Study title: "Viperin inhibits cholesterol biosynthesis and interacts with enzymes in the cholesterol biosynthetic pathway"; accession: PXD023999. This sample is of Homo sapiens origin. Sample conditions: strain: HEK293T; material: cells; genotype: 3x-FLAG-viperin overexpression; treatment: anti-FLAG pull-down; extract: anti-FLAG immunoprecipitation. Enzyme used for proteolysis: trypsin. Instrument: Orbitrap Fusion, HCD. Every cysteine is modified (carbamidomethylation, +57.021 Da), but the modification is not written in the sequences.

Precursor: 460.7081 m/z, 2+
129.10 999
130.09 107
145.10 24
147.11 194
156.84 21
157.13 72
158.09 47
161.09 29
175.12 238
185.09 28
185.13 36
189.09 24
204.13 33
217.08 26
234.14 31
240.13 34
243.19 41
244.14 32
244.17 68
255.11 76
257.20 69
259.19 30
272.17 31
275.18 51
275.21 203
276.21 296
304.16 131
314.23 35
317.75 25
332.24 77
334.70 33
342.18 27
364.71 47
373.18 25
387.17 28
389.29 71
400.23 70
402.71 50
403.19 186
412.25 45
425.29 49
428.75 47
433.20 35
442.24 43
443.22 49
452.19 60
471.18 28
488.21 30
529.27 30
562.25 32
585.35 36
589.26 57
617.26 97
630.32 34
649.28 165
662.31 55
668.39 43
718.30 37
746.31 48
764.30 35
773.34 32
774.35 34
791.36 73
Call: DRSEEER 0.99
Modified residues: none | Formula: C34H57N13O17 | Intensity explained: 25% | Backbone bonds with an ion: 6 of 6 | Protein match: Moesin (MSN, P26038) | Position in protein: 502-508 | Taxon: Homo sapiens | Neutral mass: 919.402 Da | Order taken from the database: none
Peak annotations: 175.12 (y1), 304.16 (y2), 433.20 (y3), 562.25 (y4), 649.28 (y5), 403.19 (y6++), 488.21 (b4), 617.26 (b5), 158.09 (y1-NH3), 255.11 (b2-NH3), 471.18 (b4-NH3), 589.26 (a5), 452.19 (precursor-NH3++), 373.18 (int RSE)